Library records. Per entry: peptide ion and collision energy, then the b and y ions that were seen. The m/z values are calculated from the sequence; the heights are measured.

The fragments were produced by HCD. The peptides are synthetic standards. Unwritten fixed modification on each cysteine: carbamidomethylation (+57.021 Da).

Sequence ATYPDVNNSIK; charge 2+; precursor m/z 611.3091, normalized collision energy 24
886.463, 1.00 [y8+]
525.267, 0.55 [y9++]
443.735, 0.50 [y8++]
1049.526, 0.12 [y9+]
789.410, 0.07 [y7+]
173.092, 0.06 [b2+]
674.383, 0.04 [y6+]
575.315, 0.03 [y5+]
147.113, 0.02 [y1+]
336.155, 0.02 [b3+]

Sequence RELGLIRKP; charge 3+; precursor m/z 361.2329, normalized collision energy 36
456.257, 1.00 [b4+]
286.151, 0.71 [b2+]
513.351, 0.66 [y4+]
116.071, 0.30 [y1+]
400.267, 0.27 [y3+]
399.235, 0.24 [b3+]
569.341, 0.22 [b5+]
626.435, 0.14 [y5+]
244.166, 0.11 [y2+]
683.456, 0.10 [y6+]
483.814, 0.08 [b8++]

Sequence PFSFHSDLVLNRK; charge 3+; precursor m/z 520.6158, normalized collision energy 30
731.894, 1.00 [y12++]
530.341, 0.94 [y4+]
658.359, 0.90 [y11++]
409.677, 0.70 [b7++]
541.309, 0.55 [y9++]
629.409, 0.49 [y5+]
944.552, 0.46 [y8+]
742.493, 0.31 [y6+]
857.520, 0.29 [y7+]
245.128, 0.27 [b2+]
417.257, 0.22 [y3+]
147.113, 0.21 [y1+]
466.219, 0.20 [b8++]
308.648, 0.18 [b5++]
818.347, 0.18 [b7+]
931.431, 0.15 [b8+]
614.844, 0.12 [y10++]
315.208, 0.05 [y5++]
371.750, 0.05 [y6++]
472.780, 0.05 [y8++]
1030.499, 0.05 [b9+]
1081.611, 0.05 [y9+]
265.674, 0.04 [y4++]
332.160, 0.04 [b3+]
616.288, 0.04 [b5+]
303.214, 0.03 [y2+]
352.164, 0.03 [b6++]
479.229, 0.03 [b4+]

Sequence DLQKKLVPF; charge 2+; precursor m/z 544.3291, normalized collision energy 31
263.139, 1.00 [y2+]
825.519, 0.26 [b7+]
726.451, 0.07 [b6+]
229.118, 0.06 [b2+]
357.177, 0.04 [b3+]
486.816, 0.04 [y8++]
613.367, 0.04 [b5+]
243.140, 0.03 [b4++]
362.207, 0.02 [y3+]
430.274, 0.02 [y7++]
461.790, 0.02 [b8++]
485.272, 0.01 [b4+]
603.386, 0.01 [y5+]
859.540, 0.01 [y7+]

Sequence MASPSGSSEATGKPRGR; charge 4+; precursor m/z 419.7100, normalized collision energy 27
462.908, 1.00 [y14+++]
645.331, 0.52 [y13++]
421.751, 0.45 [y8++]
491.918, 0.39 [y15+++]
529.789, 0.25 [y10++]
601.815, 0.25 [y12++]
486.273, 0.20 [y9++]
386.233, 0.19 [y7++]
203.085, 0.15 [b2+]
693.858, 0.13 [y14++]
573.305, 0.09 [y11++]
290.117, 0.07 [b3+]
335.709, 0.07 [y6++]
353.528, 0.05 [y10+++]
430.557, 0.05 [y13+++]
382.539, 0.04 [y11+++]
281.503, 0.03 [y8+++]
531.223, 0.03 [b6+]
401.546, 0.02 [y12+++]
515.597, 0.02 [y16+++]
130.085, 0.01 [y3+++]
257.824, 0.01 [y7+++]
618.255, 0.01 [b7+]

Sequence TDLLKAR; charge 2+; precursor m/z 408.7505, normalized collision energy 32
487.335, 1.00 [y4+]
374.251, 0.83 [y3+]
600.419, 0.70 [y5+]
217.082, 0.50 [b2+]
175.119, 0.31 [y1+]
715.446, 0.26 [y6+]
300.713, 0.23 [y5++]
246.156, 0.22 [y2+]
358.227, 0.19 [y6++]
330.166, 0.17 [b3+]
244.171, 0.05 [y4++]

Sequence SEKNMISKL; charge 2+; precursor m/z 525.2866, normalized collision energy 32
347.229, 1.00 [y3+]
833.491, 0.98 [y7+]
417.249, 0.96 [y7++]
705.396, 0.86 [y6+]
260.197, 0.79 [y2+]
590.260, 0.75 [b5+]
703.344, 0.73 [b6+]
217.082, 0.51 [b2+]
790.376, 0.48 [b7+]
459.220, 0.39 [b4+]
591.353, 0.33 [y5+]
460.313, 0.31 [y4+]
132.102, 0.23 [y1+]
345.177, 0.18 [b3+]
481.771, 0.18 [y8++]
918.471, 0.13 [b8+]
459.739, 0.12 [b8++]
962.534, 0.06 [y8+]

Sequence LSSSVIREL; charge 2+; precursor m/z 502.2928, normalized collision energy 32
803.462, 1.00 [y7+]
890.494, 0.76 [y8+]
530.330, 0.47 [y4+]
716.430, 0.37 [y6+]
629.398, 0.25 [y5+]
201.123, 0.20 [b2+]
417.246, 0.15 [y3+]
872.484, 0.10 [b8+]
132.102, 0.02 [y1+]
315.203, 0.02 [y5++]
743.441, 0.02 [b7+]
474.256, 0.01 [b5+]

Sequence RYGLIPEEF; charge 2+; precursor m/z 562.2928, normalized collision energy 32
603.361, 1.00 [b5+]
166.086, 0.42 [y1+]
829.457, 0.39 [b7+]
958.499, 0.29 [b8+]
521.224, 0.27 [y4+]
490.277, 0.24 [b4+]
295.129, 0.05 [y2+]
415.232, 0.02 [b7++]
424.171, 0.02 [y3+]
747.392, 0.02 [y6+]
634.308, 0.01 [y5+]
700.414, 0.01 [b6+]

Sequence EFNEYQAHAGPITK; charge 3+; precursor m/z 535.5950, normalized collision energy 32
543.291, 1.00 [y10++]
248.160, 0.52 [y2+]
664.833, 0.46 [y12++]
397.730, 0.41 [y8++]
586.356, 0.41 [y6+]
515.319, 0.35 [y5+]
607.812, 0.35 [y11++]
461.759, 0.34 [y9++]
362.211, 0.31 [y7++]
794.452, 0.30 [y8+]
723.415, 0.29 [y7+]
147.113, 0.28 [y1+]
458.297, 0.11 [y4+]
277.118, 0.10 [b2+]
922.510, 0.10 [y9+]
1085.574, 0.08 [y10+]
391.161, 0.06 [b3+]
738.367, 0.04 [y13++]
361.245, 0.02 [y3+]
229.652, 0.01 [y4++]

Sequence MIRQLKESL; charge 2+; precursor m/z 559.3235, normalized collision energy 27
450.260, 1.00 [b7++]
493.776, 0.81 [b8++]
770.471, 0.72 [b6+]
642.376, 0.49 [b5+]
219.134, 0.33 [y2+]
899.513, 0.32 [b7+]
132.102, 0.18 [y1+]
476.271, 0.17 [y4+]
873.515, 0.15 [y7+]
348.177, 0.13 [y3+]
385.739, 0.10 [b6++]
529.292, 0.09 [b4+]
401.233, 0.07 [b3+]
245.132, 0.06 [b2+]

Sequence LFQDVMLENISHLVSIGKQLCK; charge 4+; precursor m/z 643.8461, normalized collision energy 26
771.408, 1.00 [y20+++]
261.160, 0.50 [b2+]
728.722, 0.44 [y19+++]
657.357, 0.41 [y17+++]
863.469, 0.34 [y15++]
820.429, 0.31 [b14++]
985.532, 0.30 [y17++]
920.011, 0.26 [y16++]
798.948, 0.20 [y14++]
690.380, 0.19 [y18+++]
685.385, 0.17 [y12++]
613.677, 0.16 [y16+++]
1092.579, 0.11 [y19++]
389.218, 0.10 [b3+]
933.519, 0.10 [y8+]
504.245, 0.09 [b4+]
575.982, 0.07 [y15+++]
733.403, 0.07 [y6+]
1035.066, 0.07 [y18++]
603.314, 0.06 [b5+]
741.927, 0.06 [y13++]
809.424, 0.06 [b21+++]
147.113, 0.04 [y1+]
641.869, 0.04 [y11++]
734.354, 0.04 [b6+]
307.143, 0.03 [y2+]
367.205, 0.03 [y6++]
457.259, 0.03 [y12+++]
467.263, 0.03 [y8++]
494.954, 0.03 [y13+++]
516.797, 0.03 [y9++]
676.381, 0.03 [y5+]
847.438, 0.03 [b7+]
1032.587, 0.03 [y9+]
532.968, 0.01 [y14+++]
714.353, 0.01 [b12++]